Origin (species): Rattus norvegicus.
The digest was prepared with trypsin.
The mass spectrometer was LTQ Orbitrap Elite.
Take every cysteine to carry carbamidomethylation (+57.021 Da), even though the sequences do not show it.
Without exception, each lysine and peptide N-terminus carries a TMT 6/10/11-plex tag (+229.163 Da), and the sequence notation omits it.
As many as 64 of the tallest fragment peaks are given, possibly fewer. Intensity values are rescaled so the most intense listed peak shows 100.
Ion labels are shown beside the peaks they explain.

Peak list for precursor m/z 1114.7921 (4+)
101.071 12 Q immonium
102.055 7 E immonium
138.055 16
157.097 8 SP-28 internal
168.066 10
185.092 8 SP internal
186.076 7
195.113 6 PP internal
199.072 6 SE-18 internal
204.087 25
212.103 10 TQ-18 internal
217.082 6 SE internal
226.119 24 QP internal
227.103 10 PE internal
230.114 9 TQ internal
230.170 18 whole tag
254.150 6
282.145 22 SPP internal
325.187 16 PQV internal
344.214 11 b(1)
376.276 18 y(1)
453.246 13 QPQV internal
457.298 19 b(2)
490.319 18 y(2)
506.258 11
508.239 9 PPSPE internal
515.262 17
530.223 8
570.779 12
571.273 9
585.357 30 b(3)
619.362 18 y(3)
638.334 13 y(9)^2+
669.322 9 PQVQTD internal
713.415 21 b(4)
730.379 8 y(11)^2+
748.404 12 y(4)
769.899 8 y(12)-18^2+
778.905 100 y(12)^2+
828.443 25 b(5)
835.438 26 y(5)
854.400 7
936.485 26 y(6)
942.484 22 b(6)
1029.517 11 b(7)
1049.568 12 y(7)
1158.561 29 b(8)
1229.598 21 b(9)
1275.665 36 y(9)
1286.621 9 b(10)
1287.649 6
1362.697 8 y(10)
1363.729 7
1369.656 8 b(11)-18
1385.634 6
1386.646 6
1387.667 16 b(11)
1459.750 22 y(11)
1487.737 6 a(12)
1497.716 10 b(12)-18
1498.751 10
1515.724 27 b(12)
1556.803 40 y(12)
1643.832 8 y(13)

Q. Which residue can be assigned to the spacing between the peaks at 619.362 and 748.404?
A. The distance between the peaks is 129.042, which fits the residue mass of glutamate (E), 129.043.

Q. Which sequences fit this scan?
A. NIQQDNSEAGTQPQVQTDGQQTSQSPPSPELTSEENK
ID confidence: 0.99
Not ruled out: none close

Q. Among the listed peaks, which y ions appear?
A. y1, y2, y3, y4, y5, y6, y7, y9, y10, y11, y12 and y13.

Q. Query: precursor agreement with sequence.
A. A theoretical m/z of 1114.7902 puts the error at +1.7 ppm.

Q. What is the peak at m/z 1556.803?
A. The peak at m/z 1556.803 is assigned to y(12), which represents the last 12 residues (PPSPELTSEENK), charge 1+.

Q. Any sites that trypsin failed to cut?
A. None.